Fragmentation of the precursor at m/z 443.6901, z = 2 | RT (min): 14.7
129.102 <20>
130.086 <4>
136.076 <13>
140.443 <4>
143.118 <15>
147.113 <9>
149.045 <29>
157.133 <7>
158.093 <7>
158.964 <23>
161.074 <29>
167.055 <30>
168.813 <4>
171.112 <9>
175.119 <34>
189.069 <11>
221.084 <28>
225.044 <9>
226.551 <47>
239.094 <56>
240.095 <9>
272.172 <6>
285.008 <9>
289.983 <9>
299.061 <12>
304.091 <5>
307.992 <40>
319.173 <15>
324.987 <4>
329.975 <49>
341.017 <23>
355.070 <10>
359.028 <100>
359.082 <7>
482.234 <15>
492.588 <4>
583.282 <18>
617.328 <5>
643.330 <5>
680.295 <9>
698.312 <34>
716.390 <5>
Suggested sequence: GMDTYGSR
Certainty: 0.99
Also possible: n/a
Modified residues: none | Molecular formula: C35H55N11O14S | Precursor error: +0.7 ppm | Share of listed intensity explained: 24% | Bonds covered: 5 of 7 | Neutral mass: 885.366 Da
Peak annotations:
imm. Y: 136.076
y1-NH3: 158.093
a2: 161.074
y1: 175.119
b2: 189.069
b3: 304.091
y3: 319.173
y4: 482.234
y5: 583.282
y6-H2O: 680.295
y6: 698.312

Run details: Digest: trypsin. Instrument: Orbitrap Exploris 480, HCD.